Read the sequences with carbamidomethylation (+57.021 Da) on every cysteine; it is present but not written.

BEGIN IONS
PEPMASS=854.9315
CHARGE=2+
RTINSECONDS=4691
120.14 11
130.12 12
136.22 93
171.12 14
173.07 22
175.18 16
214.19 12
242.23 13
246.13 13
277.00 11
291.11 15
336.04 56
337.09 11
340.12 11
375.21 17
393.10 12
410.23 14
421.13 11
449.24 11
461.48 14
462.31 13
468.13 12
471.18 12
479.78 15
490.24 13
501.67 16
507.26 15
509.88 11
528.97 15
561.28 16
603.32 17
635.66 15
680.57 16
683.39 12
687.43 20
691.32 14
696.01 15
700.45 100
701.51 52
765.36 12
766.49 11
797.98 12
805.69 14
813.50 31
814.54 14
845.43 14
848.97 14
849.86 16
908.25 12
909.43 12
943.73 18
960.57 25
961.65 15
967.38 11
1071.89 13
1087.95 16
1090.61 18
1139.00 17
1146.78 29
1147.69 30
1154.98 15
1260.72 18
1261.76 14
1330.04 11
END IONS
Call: TAYLNGEFLPLDEAR
Est. probability: 0.99
Alternative assignments: none in contention
PTMs: none | Molecular formula: C77H117N19O25 | Monoisotopic mass: 1707.8468 Da | Intensity explained: 48% | Backbone bonds with an ion: 10 of 14 | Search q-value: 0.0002 | Measured neutral mass: 1707.848 Da | Stretches of unproven order: T1-A2, N5-E7, P10-L11
Annotation: 175.18 y1 | 246.13 y2 | 375.21 y3 | 490.24 y4 | 700.45 y6 | 813.50 y7 | 960.57 y8 | 1260.72 y11 | 687.43 y12(2+) | 173.07 b2 | 336.04 b3 | 449.24 b4 | 683.39 y6-17 | 603.32 y5 or b6-17 | 120.14 immonium F | 136.22 immonium Y | 701.51 y6 isotope | 814.54 y7 isotope | 961.65 y8 isotope | 1261.76 y11 isotope

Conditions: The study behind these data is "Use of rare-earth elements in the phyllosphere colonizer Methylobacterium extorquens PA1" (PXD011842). Sample: Methylorubrum extorquens PA1. The sample: strain: PA1; material: bacterial cells. Proteins were proteolysed with trypsin. The fragmentation method was HCD, and the measurements were made on Orbitrap Fusion. Fragment tolerance: 0.5 m/z.